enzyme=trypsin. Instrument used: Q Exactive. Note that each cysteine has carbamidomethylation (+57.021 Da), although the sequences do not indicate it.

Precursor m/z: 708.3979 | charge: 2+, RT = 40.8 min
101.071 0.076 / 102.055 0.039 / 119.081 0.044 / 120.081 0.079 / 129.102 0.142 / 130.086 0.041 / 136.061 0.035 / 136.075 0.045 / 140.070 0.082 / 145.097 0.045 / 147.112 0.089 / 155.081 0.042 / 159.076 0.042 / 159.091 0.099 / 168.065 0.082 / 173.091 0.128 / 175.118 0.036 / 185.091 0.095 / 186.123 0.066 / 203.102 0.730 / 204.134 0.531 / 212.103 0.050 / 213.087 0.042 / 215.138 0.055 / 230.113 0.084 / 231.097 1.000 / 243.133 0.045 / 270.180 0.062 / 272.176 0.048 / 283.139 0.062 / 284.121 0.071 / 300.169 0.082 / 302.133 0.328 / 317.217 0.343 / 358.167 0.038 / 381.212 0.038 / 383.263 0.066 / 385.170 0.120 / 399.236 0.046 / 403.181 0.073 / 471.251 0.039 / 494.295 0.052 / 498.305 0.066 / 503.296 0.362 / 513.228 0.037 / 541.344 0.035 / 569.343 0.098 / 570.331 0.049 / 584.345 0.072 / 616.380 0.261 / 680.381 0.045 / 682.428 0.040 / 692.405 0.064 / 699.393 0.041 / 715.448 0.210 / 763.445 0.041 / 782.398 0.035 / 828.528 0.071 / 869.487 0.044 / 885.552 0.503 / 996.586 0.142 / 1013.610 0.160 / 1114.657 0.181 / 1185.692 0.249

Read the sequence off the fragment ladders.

The precursor, m/z 708.3979 with charge state 2+, has neutral mass 1414.781 Da.

Reading from the C-terminal end, the y series starts at water plus a proton (19.018):
y1 147.112: +128.094 = K
y2 204.134: +57.022 = G
y3 317.217: +113.083 = L/I
y4 503.296: +186.079 = W
y5 616.380: +113.084 = L/I
y6 715.448: +99.068 = V
y7 828.528: +113.080 = L/I
y8 885.552: +57.024 = G
y9 1013.610: +128.058 = Q
y10 1114.657: +101.047 = T
y11 1185.692: +71.035 = A
Going from the last y ion to the whole peptide (MH+): 230.10 = a gap that could be E + T, or M + V

Reading the b ions from the N-terminus, with a proton (1.007) as the start:
b2 231.097: +230.090 = a gap that could be E + T, or M + V
b3 302.133: +71.036 = A
b4 403.181: +101.048 = T

From these steps alone: (230.090 Da)ATQGLVLWLGK. Mass does not tell L from I, so L stands for either.

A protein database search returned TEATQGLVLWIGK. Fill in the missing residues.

The gap of 230.090 is TE, calculated 230.090.
The peptide's calculated mass is 1414.782 Da.

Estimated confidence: 0.99
What each peak is:
- 147.112: y1
- 204.134: y2
- 317.217: y3
- 503.296: y4
- 616.380: y5
- 715.448: y6
- 828.528: y7
- 885.552: y8
- 1013.610: y9
- 1114.657: y10
- 1185.692: y11
- 231.097: b2
- 302.133: b3
- 403.181: b4
- 129.102: y1-18
- 130.086: y1-17
- 186.123: y2-18
- 996.586: y9-17
- 584.345: y11-18^2+
- 213.087: b2-18
- 284.121: b3-18
- 385.170: b4-18
- 513.228: b5-18
- 782.398: b8-18
- 203.102: a2
- 699.393: precursor-18^2+
- 145.097: int AT-28
- 155.081: int AT-18
- 173.091: int AT
- 212.103: int TQ-18
- 230.113: int TQ
- 270.180: int GLV
- 272.176: int LW-28
- 300.169: int LW
- 383.263: int GLVL
- 399.236: int VLW
- 101.071: immonium Q
- 102.055: immonium E
- 159.091: immonium W